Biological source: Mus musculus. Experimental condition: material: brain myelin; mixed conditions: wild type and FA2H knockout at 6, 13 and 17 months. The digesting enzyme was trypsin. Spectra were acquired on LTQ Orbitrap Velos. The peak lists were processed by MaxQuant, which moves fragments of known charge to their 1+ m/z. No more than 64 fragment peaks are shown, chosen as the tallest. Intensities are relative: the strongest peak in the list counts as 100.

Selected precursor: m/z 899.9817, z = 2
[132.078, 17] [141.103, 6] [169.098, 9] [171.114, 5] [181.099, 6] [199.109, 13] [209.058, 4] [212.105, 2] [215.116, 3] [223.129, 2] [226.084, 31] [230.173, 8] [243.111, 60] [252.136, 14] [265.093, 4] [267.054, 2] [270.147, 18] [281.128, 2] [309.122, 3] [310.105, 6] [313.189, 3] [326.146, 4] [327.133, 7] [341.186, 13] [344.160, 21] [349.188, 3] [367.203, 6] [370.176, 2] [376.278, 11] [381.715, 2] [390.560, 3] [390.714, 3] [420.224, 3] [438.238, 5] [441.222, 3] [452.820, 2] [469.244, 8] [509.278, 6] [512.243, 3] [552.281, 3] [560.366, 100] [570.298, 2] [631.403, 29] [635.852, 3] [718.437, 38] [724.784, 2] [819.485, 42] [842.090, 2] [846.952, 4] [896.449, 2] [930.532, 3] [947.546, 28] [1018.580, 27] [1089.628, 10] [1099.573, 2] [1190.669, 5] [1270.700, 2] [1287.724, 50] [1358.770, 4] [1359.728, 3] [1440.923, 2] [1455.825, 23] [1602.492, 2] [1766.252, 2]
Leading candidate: NQTPAPTAAQTSAPSK[+229.1629] - almost certain, 99%
Modifications: a TMT 6/10/11-plex tag on K16
Mass error: +3.6 ppm
Matched intensity: 86%
Bond coverage: 13 of 15
Protein match: Disco-interacting protein 2 homolog B (Dip2b, Q3UH60)
Observed mass: 1797.949 Da
Order taken from the database: N1-Q2, P14-S15
Fragment annotation: [(141.103, "int PA-28"), (169.098, "int PA"), (171.114, "int TP-28"), (181.099, "int TP-18"), (199.109, "int TP"), (215.116, "a2"), (226.084, "b2-17"), (230.173, "tag ion"), (243.111, "b2"), (252.136, "int TPA-18"), (270.147, "int TPA"), (326.146, "b3-18"), (327.133, "b3-17"), (341.186, "int APTA"), (344.160, "b3"), (367.203, "int TPAP"), (376.278, "y1"), (438.238, "int PAPTA"), (469.244, "int PTAAQ"), (509.278, "int PAPTAA"), (560.366, "y3"), (631.403, "y4"), (635.852, "y11-17^2+"), (718.437, "y5"), (819.485, "y6"), (947.546, "y7"), (1018.580, "y8"), (1089.628, "y9"), (1190.669, "y10"), (1270.700, "y11-17"), (1287.724, "y11"), (1358.770, "y12"), (1455.825, "y13")]